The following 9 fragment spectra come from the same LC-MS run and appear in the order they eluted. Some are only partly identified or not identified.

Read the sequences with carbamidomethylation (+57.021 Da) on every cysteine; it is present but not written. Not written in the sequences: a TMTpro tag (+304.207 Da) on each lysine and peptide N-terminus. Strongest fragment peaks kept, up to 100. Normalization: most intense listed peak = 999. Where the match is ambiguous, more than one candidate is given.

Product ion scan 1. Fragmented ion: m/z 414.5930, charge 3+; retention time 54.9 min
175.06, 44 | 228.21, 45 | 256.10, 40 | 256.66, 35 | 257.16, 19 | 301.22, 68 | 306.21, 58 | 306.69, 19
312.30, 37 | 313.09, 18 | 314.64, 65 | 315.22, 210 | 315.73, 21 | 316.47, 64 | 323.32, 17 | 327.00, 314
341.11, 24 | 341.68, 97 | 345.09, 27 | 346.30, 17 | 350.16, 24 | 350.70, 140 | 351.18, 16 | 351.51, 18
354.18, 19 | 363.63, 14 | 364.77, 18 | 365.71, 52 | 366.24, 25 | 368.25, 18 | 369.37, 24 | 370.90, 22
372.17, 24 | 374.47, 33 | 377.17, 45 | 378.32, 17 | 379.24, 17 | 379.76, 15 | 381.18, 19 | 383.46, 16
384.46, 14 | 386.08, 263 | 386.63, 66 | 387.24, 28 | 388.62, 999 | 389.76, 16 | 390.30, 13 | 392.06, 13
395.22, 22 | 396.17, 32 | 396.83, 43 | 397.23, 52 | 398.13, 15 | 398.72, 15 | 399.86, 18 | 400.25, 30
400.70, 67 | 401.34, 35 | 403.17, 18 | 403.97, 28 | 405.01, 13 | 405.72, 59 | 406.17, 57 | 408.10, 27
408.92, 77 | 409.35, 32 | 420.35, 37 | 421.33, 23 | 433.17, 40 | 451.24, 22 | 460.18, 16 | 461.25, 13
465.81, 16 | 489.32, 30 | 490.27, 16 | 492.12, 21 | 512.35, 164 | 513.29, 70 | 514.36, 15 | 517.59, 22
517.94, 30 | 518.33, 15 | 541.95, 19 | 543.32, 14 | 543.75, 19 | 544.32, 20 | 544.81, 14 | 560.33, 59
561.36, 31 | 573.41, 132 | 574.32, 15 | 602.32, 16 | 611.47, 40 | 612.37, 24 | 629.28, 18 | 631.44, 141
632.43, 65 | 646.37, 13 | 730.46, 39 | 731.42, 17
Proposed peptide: LAAAVVTHR, 0.90
Precursor mass error: -0.4 ppm
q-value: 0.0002
Protein's organism: Streptomyces formicae
Measured neutral mass: 1240.757 Da
Residues the ladder does not order: L1-A2, V6-T7
Peak labels: 175.06 (y1) | 312.30 (y2) | 512.35 (y4) | 611.47 (y5) | 341.68 (y6^2) | 489.32 (b2) | 560.33 (b3) | 631.44 (b4) | 730.46 (b5) | 513.29 (y4+i) | 632.43 (b4+i) | 731.42 (b5+i)

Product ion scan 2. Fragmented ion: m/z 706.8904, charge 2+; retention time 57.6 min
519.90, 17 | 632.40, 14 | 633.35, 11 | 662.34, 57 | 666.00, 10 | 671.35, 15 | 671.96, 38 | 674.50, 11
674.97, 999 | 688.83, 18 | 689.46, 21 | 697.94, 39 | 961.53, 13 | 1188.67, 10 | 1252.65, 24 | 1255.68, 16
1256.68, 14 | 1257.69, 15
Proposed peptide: M(ox)LSESGVTLR, 0.60 or none of these, 0.40
Measured neutral mass: 1411.766 Da
Peak labels: 697.94 (prec-H2O^2)

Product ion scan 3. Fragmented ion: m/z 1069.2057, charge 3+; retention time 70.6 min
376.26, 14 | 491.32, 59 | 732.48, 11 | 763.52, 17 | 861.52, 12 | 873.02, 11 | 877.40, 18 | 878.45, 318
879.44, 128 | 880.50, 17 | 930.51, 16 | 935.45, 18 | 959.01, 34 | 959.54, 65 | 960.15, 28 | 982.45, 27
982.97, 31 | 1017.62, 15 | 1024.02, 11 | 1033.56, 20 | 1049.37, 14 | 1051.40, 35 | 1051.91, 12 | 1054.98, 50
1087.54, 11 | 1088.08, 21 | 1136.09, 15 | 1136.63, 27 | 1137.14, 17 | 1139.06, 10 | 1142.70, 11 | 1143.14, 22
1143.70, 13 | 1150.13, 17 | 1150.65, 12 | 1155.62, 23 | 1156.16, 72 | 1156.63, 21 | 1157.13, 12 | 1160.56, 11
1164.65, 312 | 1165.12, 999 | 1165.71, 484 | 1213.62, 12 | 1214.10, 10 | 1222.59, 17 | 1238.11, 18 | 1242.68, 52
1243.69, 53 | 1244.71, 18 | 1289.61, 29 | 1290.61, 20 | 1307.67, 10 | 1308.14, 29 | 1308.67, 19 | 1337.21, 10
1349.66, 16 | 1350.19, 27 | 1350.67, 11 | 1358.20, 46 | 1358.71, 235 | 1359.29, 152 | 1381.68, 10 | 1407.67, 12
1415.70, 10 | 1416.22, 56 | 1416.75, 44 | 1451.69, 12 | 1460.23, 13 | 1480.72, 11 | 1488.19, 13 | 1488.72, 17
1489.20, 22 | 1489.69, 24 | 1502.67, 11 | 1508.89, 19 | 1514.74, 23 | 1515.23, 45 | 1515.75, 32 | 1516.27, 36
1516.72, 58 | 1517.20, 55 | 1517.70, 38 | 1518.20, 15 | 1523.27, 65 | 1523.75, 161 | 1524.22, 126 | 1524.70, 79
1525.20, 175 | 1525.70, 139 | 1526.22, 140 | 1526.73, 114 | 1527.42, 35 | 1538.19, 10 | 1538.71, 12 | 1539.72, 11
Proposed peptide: ADTGNDGPGAESSSSAVRPGASPTPSLFLR, 0.90
Precursor mass error: -0.6 ppm
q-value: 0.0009
Protein's organism: Streptomyces formicae
Measured neutral mass: 3204.595 Da
Residues the ladder does not order: A1-D2, T3-D6, G7-E11, S12-R18, P19-R30
Peak labels: 1242.68 (y12) | 959.01 (y19^2) | 1164.65 (y24^2) | 1358.20 (y28^2) | 491.32 (b2) | 878.45 (b6) | 1289.61 (b11) | 982.45 (b18^2) | 1155.62 (y24-H2O^2) | 879.44 (b6+i) | 1290.61 (b11+i)

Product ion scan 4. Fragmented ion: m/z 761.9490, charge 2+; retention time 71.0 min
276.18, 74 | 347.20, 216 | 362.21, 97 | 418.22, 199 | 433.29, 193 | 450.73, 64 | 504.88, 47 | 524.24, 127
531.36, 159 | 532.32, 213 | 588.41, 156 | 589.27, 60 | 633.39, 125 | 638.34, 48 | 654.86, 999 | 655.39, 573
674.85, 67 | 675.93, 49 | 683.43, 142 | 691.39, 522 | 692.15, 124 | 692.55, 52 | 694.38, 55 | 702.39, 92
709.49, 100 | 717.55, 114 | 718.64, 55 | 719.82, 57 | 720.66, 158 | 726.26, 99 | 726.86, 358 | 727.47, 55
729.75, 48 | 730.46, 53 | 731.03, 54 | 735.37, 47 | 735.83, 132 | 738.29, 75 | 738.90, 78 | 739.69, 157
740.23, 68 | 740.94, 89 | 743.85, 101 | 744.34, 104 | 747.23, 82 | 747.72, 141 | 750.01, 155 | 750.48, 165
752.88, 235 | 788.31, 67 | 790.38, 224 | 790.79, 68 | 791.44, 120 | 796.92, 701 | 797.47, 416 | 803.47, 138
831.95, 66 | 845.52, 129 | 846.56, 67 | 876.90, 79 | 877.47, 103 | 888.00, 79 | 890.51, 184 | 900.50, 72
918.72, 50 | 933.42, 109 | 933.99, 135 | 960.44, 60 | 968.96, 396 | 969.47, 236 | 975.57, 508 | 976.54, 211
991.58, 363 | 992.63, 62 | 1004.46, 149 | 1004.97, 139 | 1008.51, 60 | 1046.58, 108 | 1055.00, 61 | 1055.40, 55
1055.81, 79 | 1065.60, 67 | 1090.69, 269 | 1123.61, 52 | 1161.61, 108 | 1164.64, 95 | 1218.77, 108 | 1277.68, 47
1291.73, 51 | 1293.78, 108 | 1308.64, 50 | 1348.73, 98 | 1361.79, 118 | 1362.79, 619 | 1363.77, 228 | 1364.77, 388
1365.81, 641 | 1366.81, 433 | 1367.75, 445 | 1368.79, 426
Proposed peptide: GAVTSPTFVIAR, 0.90
Precursor mass error: -0.3 ppm
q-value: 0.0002
Measured neutral mass: 1521.883 Da
Residues the ladder does not order: P6-T7
Peak labels: 803.47 (y7) | 890.51 (y8) | 991.58 (y9) | 1090.69 (y10) | 1161.61 (y11) | 362.21 (b1) | 433.29 (b2) | 532.32 (b3) | 633.39 (b4) | 720.66 (b5) | 918.72 (b7) | 1065.60 (b8) | 1164.64 (b9) | 1277.68 (b10) | 1348.73 (b11) | 588.41 (y5-NH3) | 702.39 (b5-H2O) | 900.50 (b7-H2O) | 752.88 (prec-H2O^2) | 589.27 (y5-NH3+i) | 992.63 (y9+i)

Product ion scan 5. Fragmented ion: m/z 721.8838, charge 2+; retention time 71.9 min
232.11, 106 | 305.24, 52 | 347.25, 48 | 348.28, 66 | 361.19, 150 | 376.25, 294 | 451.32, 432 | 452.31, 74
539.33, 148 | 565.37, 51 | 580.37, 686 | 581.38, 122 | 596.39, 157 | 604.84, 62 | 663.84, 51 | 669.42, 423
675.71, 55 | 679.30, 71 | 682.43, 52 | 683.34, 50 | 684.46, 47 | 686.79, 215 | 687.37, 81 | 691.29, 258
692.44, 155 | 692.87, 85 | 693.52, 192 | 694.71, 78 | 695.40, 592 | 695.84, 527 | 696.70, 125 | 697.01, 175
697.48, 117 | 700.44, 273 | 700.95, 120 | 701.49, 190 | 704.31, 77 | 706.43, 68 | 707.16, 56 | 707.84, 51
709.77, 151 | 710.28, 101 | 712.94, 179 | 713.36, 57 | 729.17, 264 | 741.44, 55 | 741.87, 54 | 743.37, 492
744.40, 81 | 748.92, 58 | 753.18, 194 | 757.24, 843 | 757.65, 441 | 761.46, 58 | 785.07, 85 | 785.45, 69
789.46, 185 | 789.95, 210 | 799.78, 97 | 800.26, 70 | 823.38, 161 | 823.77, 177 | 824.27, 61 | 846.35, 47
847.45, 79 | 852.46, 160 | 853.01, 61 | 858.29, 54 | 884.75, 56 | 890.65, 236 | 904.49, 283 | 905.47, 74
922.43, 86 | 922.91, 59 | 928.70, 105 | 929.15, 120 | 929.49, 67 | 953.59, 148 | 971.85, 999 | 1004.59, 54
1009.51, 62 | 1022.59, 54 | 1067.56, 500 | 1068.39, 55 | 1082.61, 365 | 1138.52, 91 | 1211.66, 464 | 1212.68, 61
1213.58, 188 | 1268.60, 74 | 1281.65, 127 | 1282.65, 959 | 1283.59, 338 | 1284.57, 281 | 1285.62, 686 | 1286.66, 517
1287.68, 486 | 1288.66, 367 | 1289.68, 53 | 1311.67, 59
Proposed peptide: AYGFPLEEGR, 0.99
Precursor mass error: +0.3 ppm
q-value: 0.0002
Protein's organism: Streptomyces formicae
Measured neutral mass: 1441.753 Da
Residues the ladder does not order: P5-L6
Peak labels: 232.11 (y2) | 361.19 (y3) | 700.44 (y6) | 847.45 (y7) | 904.49 (y8) | 1067.56 (y9) | 376.25 (b1) | 539.33 (b2) | 596.39 (b3) | 743.37 (b4) | 953.59 (b6) | 1082.61 (b7) | 1211.66 (b8) | 1268.60 (b9) | 682.43 (y6-H2O) | 348.28 (a1) | 712.94 (prec-H2O^2) | 744.40 (b4+i) | 905.47 (y8+i) | 1068.39 (y9+i) | 1212.68 (b8+i)

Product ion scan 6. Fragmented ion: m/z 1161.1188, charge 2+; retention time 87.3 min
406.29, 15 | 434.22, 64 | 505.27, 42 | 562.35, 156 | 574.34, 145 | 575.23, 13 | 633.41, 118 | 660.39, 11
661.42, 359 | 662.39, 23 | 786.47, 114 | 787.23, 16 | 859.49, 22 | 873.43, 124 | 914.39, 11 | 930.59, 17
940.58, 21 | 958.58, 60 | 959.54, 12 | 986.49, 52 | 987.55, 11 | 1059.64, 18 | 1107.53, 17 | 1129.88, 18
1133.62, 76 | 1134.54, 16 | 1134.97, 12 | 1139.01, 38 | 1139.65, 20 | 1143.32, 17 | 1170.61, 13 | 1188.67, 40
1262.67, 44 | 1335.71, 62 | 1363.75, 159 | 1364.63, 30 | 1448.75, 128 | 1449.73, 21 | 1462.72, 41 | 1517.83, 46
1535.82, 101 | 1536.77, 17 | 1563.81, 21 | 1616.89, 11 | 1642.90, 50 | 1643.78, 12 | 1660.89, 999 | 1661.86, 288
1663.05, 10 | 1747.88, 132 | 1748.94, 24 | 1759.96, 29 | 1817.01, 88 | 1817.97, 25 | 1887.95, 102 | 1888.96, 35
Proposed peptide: EAGVPTVTEFLSPDTGAAVR, 0.99
Precursor mass error: -0.2 ppm
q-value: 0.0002
Protein's organism: Streptomyces formicae
Measured neutral mass: 2320.223 Da
Residues the ladder does not order: P13-D14, T15-R20
Peak labels: 574.34 (y6) | 786.47 (y8) | 873.43 (y9) | 986.49 (y10) | 1133.62 (y11) | 1262.67 (y12) | 1363.75 (y13) | 1462.72 (y14) | 1563.81 (y15) | 1660.89 (y16) | 1759.96 (y17) | 1817.01 (y18) | 1887.95 (y19) | 434.22 (b1) | 505.27 (b2) | 562.35 (b3) | 661.42 (b4) | 859.49 (b6) | 958.58 (b7) | 1059.64 (b8) | 1188.67 (b9) | 1335.71 (b10) | 1448.75 (b11) | 1535.82 (b12) | 1747.88 (b14) | 1642.90 (y16-H2O) | 940.58 (b7-H2O) | 1170.61 (b9-H2O) | 1517.83 (b12-H2O) | 406.29 (a1) | 633.41 (a4) | 575.23 (y6+i) | 662.39 (b4+i) | 959.54 (b7+i) | 987.55 (y10+i) | 1134.54 (y11+i) | 1364.63 (y13+i) | 1449.73 (b11+i) | 1536.77 (b12+i) | 1661.86 (y16+i) | 1748.94 (b14+i) | 1817.97 (y18+i) | 1888.96 (y19+i)

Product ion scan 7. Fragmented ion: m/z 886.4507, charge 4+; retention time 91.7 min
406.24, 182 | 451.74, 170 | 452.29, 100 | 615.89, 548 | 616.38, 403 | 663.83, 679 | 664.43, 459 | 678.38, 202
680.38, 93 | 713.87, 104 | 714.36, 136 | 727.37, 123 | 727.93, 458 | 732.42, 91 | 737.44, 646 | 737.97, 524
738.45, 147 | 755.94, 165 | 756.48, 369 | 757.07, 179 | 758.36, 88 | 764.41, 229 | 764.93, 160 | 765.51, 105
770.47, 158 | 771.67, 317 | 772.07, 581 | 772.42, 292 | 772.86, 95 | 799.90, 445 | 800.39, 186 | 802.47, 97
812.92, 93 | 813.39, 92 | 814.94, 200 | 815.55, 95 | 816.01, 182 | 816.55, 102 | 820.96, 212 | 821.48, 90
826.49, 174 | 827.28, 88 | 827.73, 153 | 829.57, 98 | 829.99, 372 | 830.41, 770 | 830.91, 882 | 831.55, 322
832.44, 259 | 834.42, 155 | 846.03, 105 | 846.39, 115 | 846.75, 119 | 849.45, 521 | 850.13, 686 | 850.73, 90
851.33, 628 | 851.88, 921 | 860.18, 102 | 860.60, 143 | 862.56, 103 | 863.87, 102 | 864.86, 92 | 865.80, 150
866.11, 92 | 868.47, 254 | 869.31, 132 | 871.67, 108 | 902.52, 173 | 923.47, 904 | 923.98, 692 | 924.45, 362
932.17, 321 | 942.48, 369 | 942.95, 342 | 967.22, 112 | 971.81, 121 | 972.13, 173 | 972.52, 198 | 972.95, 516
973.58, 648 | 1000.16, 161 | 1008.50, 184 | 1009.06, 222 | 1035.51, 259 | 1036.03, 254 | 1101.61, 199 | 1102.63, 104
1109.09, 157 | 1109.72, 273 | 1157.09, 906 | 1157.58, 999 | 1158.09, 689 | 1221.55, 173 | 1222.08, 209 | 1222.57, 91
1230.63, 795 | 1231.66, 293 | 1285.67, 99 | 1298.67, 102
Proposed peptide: TPDGGVAAQEPEAAVWWFPSNDHPLDK, 0.99
Precursor mass error: -0.7 ppm
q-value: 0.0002
Protein's organism: Streptomyces formicae
Measured neutral mass: 3541.774 Da
Residues the ladder does not order: P2-G5, V6-A7, P11-A13, W17-K27
Peak labels: 972.95 (y13^2) | 1157.09 (y17^2) | 772.07 (y17^3) | 1221.55 (y18^2) | 1285.67 (y19^2) | 406.24 (b1) | 732.42 (b5) | 902.52 (b7) | 1101.61 (b9) | 1230.63 (b10) | 764.41 (b13^2) | 799.90 (b14^2) | 849.45 (b15^2) | 942.48 (b16^2) | 714.36 (b5-H2O) | 1102.63 (b9+i) | 1231.66 (b10+i)

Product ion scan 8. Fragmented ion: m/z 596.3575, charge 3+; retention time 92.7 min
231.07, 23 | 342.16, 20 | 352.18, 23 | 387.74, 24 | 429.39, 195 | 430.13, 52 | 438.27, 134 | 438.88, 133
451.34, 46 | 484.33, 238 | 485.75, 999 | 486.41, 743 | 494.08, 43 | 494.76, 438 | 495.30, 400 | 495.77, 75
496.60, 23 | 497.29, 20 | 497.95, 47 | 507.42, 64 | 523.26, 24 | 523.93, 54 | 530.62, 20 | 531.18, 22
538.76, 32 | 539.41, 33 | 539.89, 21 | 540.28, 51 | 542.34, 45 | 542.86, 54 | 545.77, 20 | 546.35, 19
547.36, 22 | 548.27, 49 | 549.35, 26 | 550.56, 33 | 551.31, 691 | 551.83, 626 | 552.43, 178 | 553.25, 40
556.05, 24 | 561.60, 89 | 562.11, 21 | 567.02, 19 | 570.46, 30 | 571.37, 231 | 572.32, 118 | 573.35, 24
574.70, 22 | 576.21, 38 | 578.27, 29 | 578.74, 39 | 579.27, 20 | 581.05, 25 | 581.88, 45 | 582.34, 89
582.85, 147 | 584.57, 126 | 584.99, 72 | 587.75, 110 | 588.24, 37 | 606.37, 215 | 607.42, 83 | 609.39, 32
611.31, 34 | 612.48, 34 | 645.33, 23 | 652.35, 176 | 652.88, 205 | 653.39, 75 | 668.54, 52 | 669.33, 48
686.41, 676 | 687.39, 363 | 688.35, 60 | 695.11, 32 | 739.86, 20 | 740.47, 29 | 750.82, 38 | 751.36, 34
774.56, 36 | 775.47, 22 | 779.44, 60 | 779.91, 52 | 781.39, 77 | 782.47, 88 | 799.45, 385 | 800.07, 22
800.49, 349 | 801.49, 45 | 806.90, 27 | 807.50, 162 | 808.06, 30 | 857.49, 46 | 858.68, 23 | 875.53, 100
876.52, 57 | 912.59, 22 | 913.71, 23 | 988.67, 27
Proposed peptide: TSLPATLLDSPVLR, 0.99
Precursor mass error: -1.0 ppm
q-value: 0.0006
Protein's organism: Streptomyces formicae
Measured neutral mass: 1786.051 Da
Residues the ladder does not order: T1-L3, P4-A5, P11-R14
Peak labels: 484.33 (y4) | 571.37 (y5) | 686.41 (y6) | 799.45 (y7) | 912.59 (y8) | 606.37 (b3) | 774.56 (b5) | 875.53 (b6) | 438.27 (b6^2) | 988.67 (b7) | 494.76 (b7^2) | 551.31 (b8^2) | 652.35 (b10^2) | 782.47 (y7-NH3) | 582.34 (y11-H2O^2) | 857.49 (b6-H2O) | 485.75 (b7-H2O^2) | 607.42 (b3+i) | 687.39 (y6+i) | 775.47 (b5+i) | 858.68 (b6-H2O+i) | 876.52 (b6+i)

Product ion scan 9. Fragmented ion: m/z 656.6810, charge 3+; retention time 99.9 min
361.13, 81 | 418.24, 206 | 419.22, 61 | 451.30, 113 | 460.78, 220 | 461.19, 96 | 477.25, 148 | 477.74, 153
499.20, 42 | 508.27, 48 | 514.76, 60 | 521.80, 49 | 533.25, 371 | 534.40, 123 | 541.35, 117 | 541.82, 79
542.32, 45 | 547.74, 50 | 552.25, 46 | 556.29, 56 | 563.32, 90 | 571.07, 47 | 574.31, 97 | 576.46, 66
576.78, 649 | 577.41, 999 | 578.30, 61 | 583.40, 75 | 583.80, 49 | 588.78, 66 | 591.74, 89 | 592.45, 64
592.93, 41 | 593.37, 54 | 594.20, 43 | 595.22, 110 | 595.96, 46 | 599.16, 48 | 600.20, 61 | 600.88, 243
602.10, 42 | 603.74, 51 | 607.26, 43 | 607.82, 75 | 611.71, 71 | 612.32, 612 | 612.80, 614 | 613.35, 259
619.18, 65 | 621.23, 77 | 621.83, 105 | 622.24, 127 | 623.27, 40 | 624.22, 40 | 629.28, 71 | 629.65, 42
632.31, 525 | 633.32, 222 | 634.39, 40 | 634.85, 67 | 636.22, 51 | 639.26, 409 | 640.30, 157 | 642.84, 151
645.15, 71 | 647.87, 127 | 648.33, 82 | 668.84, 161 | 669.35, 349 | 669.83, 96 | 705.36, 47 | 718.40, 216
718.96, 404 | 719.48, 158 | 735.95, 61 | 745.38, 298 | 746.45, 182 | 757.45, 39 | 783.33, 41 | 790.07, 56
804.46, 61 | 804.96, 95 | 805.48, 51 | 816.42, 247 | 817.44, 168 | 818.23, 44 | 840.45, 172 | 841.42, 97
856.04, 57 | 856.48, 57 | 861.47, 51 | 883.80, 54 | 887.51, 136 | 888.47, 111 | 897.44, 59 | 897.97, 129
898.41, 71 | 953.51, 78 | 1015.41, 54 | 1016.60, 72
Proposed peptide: AEMFGLQAAIVDGWR, 0.90
Precursor mass error: -2.4 ppm
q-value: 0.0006
Protein's organism: Streptomyces formicae
Measured neutral mass: 1967.021 Da
Residues the ladder does not order: A1-F4, W14-R15
Peak labels: 361.13 (y2) | 418.24 (y3) | 533.25 (y4) | 632.31 (y5) | 745.38 (y6) | 816.42 (y7) | 887.51 (y8) | 508.27 (y9^2) | 783.33 (b4) | 840.45 (b5) | 953.51 (b6) | 541.35 (b7^2) | 576.78 (b8^2) | 612.80 (b9^2) | 669.35 (b10^2) | 718.40 (b11^2) | 477.25 (a2 or b6^2) | 419.22 (y3+i) | 534.40 (y4+i) | 633.32 (y5+i) | 746.45 (y6+i) | 817.44 (y7+i) | 841.42 (b5+i)

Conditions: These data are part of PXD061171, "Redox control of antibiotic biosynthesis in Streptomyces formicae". Organism: Streptomyces formicae. Conditions of this sample: material: whole-cell biomass; medium: SFM agar; time: 5 days growth. The proteins had been digested by trypsin. Fragmentation: CID; instrument: Orbitrap Eclipse. Fragments were measured at unit resolution, so match them within 0.5 m/z.